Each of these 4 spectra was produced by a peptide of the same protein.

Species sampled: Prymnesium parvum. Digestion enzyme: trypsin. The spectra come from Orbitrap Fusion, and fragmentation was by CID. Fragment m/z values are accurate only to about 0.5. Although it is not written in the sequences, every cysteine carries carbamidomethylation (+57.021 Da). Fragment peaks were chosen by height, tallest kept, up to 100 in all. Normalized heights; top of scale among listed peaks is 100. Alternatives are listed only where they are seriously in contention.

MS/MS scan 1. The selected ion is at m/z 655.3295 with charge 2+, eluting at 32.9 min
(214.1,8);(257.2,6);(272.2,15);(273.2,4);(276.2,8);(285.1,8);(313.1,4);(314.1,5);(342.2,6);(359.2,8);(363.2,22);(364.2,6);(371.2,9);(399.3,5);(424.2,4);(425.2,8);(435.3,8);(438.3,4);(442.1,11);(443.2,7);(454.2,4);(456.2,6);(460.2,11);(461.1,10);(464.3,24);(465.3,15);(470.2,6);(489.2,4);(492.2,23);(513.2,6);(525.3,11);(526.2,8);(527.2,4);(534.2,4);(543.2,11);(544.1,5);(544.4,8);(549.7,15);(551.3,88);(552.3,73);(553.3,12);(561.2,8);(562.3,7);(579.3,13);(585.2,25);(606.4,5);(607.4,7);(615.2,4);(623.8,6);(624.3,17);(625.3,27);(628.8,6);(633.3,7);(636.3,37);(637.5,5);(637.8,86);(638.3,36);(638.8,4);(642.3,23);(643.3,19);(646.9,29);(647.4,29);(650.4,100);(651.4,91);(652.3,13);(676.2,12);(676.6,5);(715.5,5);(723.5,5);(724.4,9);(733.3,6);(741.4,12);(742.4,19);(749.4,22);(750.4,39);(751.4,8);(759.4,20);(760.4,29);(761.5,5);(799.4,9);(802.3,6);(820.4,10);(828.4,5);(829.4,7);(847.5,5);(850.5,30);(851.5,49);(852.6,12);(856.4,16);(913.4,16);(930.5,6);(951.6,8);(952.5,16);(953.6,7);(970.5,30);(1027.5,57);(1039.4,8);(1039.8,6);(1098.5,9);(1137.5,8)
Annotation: 272.2 = b3, 276.2 = y2, 359.2 = b4, 363.2 = y3, 364.2 = y3 13C, 442.1 = b5-H2O, 460.2 = b5, 464.3 = y4, 534.2 = y5-NH3, 543.2 = b6-H2O, 544.1 = b6-H2O 13C, 551.3 = y5, 561.2 = b6, 633.3 = y6-NH3, 642.3 = b7-H2O, 650.4 = y6, 741.4 = b8-H2O, 749.4 = y7, 759.4 = b8, 828.4 = b9-H2O, 850.5 = y8, 951.6 = y9
Candidate sequences: {"VGDSTTVVSTSTR": 0.99}

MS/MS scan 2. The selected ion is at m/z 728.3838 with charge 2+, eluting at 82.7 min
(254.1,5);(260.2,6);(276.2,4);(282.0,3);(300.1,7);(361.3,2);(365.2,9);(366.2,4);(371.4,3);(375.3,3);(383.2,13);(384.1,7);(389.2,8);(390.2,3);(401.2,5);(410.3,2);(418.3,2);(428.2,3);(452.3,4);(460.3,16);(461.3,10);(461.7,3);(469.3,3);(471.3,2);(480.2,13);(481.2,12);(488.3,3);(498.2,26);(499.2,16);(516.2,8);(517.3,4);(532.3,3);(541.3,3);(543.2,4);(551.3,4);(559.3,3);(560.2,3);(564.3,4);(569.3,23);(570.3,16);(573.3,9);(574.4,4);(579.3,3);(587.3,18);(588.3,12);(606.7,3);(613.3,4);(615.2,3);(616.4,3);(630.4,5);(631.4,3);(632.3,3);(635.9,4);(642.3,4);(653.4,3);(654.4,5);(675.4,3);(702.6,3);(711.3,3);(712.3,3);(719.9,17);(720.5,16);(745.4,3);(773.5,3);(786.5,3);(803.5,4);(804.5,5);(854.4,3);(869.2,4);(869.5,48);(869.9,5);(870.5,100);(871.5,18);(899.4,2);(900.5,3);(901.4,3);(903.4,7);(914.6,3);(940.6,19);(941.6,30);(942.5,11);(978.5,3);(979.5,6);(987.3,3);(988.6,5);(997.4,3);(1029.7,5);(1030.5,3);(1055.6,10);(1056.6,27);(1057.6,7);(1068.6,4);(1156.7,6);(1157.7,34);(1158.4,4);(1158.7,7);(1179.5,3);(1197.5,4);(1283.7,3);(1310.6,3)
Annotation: 260.2 = y2, 300.1 = b3, 383.2 = b4-H2O, 389.2 = y3, 401.2 = b4, 460.3 = y4, 488.3 = a5, 498.2 = b5-H2O, 516.2 = b5, 559.3 = a6, 569.3 = b6-H2O, 573.3 = y5, 574.4 = y5 13C, 587.3 = b6, 869.5 = y8, 940.6 = y9, 978.5 = b10-H2O, 979.5 = b10-NH3, 1055.6 = y10, 1156.7 = y11, 1179.5 = b12-NH3
Candidate sequences: {"EGITDAPAQIAELK": 0.99}

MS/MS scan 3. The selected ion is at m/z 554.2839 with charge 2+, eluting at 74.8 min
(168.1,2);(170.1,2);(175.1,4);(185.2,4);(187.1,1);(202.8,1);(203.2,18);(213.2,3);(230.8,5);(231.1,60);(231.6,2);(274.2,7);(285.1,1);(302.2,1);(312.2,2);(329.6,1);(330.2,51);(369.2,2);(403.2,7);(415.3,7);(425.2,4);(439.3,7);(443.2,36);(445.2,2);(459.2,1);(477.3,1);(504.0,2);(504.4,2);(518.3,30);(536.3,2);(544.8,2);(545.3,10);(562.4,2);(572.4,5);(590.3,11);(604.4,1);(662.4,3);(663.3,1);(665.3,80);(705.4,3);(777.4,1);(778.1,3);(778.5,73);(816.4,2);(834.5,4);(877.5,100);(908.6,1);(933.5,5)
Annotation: 175.1 = y1, 203.2 = a2, 213.2 = b2-H2O, 231.1 = b2, 274.2 = y2, 330.2 = b3, 403.2 = y3, 415.3 = a4, 425.2 = b4-H2O, 439.3 = y7++, 443.2 = b4, 504.0 = y8++, 518.3 = y4, 545.3 = prec-H2O++, 562.4 = a5, 572.4 = b5-H2O, 590.3 = b5, 665.3 = y5, 705.4 = b6, 778.5 = y6, 816.4 = b7-H2O, 834.5 = b7, 877.5 = y7, 933.5 = b8
Candidate sequences: {"TEVLFDEVR": 0.99}

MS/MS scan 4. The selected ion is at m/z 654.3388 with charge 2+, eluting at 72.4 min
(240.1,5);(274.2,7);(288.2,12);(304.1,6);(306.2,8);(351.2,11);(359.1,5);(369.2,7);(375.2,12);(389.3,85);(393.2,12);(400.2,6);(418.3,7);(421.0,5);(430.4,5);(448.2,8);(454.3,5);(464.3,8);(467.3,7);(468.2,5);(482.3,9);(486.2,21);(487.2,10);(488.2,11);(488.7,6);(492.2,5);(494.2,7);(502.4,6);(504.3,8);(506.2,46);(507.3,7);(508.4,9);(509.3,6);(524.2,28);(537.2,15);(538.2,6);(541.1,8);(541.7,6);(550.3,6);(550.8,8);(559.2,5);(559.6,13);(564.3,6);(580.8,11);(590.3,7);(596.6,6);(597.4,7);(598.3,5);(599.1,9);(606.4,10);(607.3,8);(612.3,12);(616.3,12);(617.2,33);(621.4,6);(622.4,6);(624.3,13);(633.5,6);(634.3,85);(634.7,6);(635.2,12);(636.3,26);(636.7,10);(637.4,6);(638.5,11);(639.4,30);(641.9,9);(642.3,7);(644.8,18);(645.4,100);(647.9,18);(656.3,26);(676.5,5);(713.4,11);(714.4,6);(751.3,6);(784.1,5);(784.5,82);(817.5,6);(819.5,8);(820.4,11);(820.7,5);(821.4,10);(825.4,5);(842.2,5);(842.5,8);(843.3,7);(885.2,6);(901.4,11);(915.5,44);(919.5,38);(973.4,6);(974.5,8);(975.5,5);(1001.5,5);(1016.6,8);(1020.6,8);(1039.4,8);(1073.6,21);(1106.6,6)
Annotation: 274.2 = b3-H2O, 288.2 = y2, 375.2 = b4-H2O, 389.3 = y3, 393.2 = b4, 502.4 = y4, 506.2 = b5-H2O, 507.3 = b5-H2O 13C, 524.2 = b5, 580.8 = y11++, 624.3 = a6, 634.3 = b6-H2O, 639.4 = y6-NH3, 645.4 = prec-H2O++, 656.3 = y6, 784.5 = y7, 901.4 = b9-H2O, 915.5 = y8, 919.5 = b9, 1016.6 = y9, 1020.6 = b10, 1073.6 = y10
Candidate sequences: {"FSGTMQPGITLR": 0.99}

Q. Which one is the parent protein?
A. Aconitate hydratase B (AB1Y20_016560, A0AB34IB11).

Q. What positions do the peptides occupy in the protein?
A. EGITDAPAQIAELK (239-252), TEVLFDEVR (357-365), FSGTMQPGITLR (561-572), VGDSTTVVSTSTR (804-816).

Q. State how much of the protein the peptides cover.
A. The sequence coverage is 48 of 900 residues, equal to 5%.